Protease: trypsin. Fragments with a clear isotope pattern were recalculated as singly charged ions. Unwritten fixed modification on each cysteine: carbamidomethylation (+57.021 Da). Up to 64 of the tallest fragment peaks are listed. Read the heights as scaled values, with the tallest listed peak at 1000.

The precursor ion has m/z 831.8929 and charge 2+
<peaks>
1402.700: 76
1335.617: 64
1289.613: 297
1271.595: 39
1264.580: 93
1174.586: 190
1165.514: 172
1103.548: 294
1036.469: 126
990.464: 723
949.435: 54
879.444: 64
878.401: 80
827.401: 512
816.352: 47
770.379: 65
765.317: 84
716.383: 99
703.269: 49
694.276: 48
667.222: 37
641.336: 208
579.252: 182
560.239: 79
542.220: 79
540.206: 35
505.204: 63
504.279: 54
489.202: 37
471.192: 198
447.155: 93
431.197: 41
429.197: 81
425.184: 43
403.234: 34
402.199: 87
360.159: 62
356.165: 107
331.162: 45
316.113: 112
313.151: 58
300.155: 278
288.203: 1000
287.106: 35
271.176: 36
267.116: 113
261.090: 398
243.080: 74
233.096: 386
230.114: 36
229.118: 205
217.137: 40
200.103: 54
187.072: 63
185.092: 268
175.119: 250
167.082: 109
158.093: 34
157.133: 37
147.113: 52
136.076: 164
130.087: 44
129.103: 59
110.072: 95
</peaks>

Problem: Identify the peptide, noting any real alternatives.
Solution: EMIDALYGEHTDLR
Estimated confidence: 99%
Other possibilities: n/a

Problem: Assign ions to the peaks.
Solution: 110.072 = Imm-H, 136.076 = Imm-Y, 158.093 = y1-NH3+, 175.119 = y1+, 187.072 = DA internal, 229.118 = ID internal, 233.096 = a2+, 243.080 = b2-H2O+, 261.090 = b2+, 271.176 = y2-NH3+, 288.203 = y2+, 300.155 = IDA internal, 356.165 = b3-H2O+, 360.159 = MID internal, 403.234 = y3+, 431.197 = MIDA internal, 471.192 = b4-H2O+, 489.202 = b4+, 504.279 = y4+, 560.239 = b5+, 641.336 = y5+, 770.379 = y6+, 827.401 = y7+, 990.464 = y8+, 1103.548 = y9+, 1174.586 = y10+, 1271.595 = y11-H2O+, 1289.613 = y11+, 1402.700 = y12+

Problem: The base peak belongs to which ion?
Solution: m/z 288.203, ion y2+, the last 2 residues (LR), charge 1+.